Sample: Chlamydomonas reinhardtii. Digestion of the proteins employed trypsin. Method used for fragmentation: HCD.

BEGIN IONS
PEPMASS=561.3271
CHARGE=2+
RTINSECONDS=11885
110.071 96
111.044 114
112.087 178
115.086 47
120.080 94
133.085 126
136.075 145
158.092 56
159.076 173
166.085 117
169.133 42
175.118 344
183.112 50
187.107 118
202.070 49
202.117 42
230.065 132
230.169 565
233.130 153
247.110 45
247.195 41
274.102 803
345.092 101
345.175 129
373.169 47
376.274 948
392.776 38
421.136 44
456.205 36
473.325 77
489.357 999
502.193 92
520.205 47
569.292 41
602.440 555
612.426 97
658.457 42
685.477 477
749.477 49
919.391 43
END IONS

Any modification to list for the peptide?
Yes, namely oxidation on M5 and a TMT 6/10/11-plex tag on K8.

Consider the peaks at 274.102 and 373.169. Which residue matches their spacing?
It works out to 99.067, which fits valine (V) (residue mass 99.068).

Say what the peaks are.
y1 +K[TMT6plex] at 376.274 | y2 +L at 489.357 | y3 +I at 602.440 | y4 +M[Oxidation] at 749.477 | b2 +TG at 159.076 | b3 +D at 274.102 | b4 +V at 373.169 | b5 +M[Oxidation] at 520.205 | y4-64 at 685.477 | b5-64 at 456.205 | b5-18 at 502.193 | b6-64 at 569.292 | a4 at 345.175 | int VM[Oxidation] at 247.110 | intact tag at 230.169

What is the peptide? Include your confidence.
1. TGDVM[Oxidation]ILK[TMT6plex] (0.99)

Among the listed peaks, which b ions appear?
b2, b3, b4 and b5.

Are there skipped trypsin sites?
Zero missed sites.

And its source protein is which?
Elongation factor Tu, chloroplastic (CHLRE_12g498600v5, A0A2K3D3E1), residues 380 to 387; it is shared, with other genes numbering 1.

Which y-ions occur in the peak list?
y1, y2, y3 and y4.